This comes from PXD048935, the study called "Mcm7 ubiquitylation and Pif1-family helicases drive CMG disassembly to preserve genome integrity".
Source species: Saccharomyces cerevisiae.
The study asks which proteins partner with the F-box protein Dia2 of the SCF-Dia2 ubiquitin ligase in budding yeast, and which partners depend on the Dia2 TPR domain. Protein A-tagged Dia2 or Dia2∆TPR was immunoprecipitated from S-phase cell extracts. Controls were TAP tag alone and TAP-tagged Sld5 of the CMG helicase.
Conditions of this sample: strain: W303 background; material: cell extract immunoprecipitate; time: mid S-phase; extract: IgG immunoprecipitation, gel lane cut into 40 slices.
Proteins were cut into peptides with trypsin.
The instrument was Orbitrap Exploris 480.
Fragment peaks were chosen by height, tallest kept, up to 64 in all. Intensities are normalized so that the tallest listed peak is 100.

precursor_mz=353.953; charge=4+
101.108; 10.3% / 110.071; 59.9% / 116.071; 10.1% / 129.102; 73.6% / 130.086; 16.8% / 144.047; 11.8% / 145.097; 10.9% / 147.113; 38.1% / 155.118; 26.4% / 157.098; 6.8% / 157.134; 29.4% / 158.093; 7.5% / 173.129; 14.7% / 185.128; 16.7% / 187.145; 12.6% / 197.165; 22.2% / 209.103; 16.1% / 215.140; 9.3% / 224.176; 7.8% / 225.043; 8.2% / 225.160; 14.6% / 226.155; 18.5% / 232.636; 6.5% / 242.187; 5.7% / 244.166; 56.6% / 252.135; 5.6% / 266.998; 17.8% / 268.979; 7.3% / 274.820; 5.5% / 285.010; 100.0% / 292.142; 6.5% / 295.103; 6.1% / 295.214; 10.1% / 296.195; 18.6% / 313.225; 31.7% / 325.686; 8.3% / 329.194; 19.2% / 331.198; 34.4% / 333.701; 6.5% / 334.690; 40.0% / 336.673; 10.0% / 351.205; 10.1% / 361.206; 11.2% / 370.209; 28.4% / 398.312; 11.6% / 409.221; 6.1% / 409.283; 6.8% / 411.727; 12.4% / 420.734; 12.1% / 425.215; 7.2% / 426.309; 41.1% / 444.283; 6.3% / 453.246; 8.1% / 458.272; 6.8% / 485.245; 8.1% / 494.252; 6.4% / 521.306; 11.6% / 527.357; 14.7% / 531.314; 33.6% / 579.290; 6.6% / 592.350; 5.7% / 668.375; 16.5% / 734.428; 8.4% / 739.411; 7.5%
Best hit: KLALM(ox)TAHSLSPK - confident
Calculated monoisotopic mass: 1411.7857 Da
Bond coverage: 11 of 12
Organism: Saccharomyces cerevisiae
Measured neutral mass: 1411.783 Da
Peak annotations: 101.108 [a1], 110.071 [imm. H], 129.102 [y1-H2O], 130.086 [y1-NH3], 147.113 [y1], 157.098 [y3-H2O²⁺], 157.134 [int(LA-CO)], 185.128 [int(LA)], 209.103 [int(AH)], 224.176 [b2-H2O], 225.160 [b2-NH3], 226.155 [y2-H2O], 242.187 [b2], 244.166 [y2], 295.214 [b3-H2O], 296.195 [b3-NH3], 313.225 [b3], 325.686 [y6-H2O²⁺], 331.198 [y3], 334.690 [y6²⁺], 361.206 [y7-H2O²⁺], 370.209 [y7²⁺], 398.312 [a4], 409.221 [int(AHSL)], 409.283 [b4-NH3], 411.727 [y8-H2O²⁺], 420.734 [y8²⁺], 425.215 [int(HSLS)], 426.309 [b4], 444.283 [y4], 485.245 [y9-H2O²⁺], 494.252 [y9²⁺], 531.314 [y5], 668.375 [y6], 739.411 [y7]